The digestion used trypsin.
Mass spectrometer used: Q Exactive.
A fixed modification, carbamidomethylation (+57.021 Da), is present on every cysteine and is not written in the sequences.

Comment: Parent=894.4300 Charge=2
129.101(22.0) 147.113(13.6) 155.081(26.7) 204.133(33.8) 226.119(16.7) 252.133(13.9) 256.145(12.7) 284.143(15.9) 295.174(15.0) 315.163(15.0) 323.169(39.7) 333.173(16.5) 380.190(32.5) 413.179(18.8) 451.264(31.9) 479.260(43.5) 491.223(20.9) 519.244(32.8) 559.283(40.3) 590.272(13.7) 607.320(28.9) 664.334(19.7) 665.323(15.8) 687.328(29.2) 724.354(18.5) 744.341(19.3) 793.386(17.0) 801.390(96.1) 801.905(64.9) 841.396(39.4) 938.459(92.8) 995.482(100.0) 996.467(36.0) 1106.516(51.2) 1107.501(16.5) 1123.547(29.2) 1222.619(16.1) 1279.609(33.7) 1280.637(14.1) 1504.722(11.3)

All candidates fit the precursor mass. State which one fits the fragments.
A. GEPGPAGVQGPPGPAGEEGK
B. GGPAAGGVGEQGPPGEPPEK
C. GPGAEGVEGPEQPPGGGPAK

A, peptide GEPGPAGVQGPPGPAGEEGK.

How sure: 99%
Assignments:
m/z 995.482: y11
m/z 801.390: y18++
m/z 938.459: y10
m/z 1106.516: y12-NH3
m/z 479.260: internal PGPAGV
m/z 323.169: internal PGPA
m/z 841.396: y9
m/z 204.133: y2
m/z 1279.609: y14
m/z 519.244: y5
m/z 380.190: internal QGPP
m/z 687.328: y7
m/z 1123.547: y12
m/z 155.081: internal PG
m/z 129.101: y1-H2O
m/z 491.223: b6-H2O
m/z 744.341: y8
m/z 724.354: y16++
m/z 793.386: b9
m/z 226.119: internal GPA
m/z 333.173: y3
m/z 1222.619: y13
m/z 665.323: b8
m/z 315.163: y3-H2O
m/z 252.133: internal PGP
m/z 590.272: y6
m/z 147.113: y1
m/z 1504.722: y17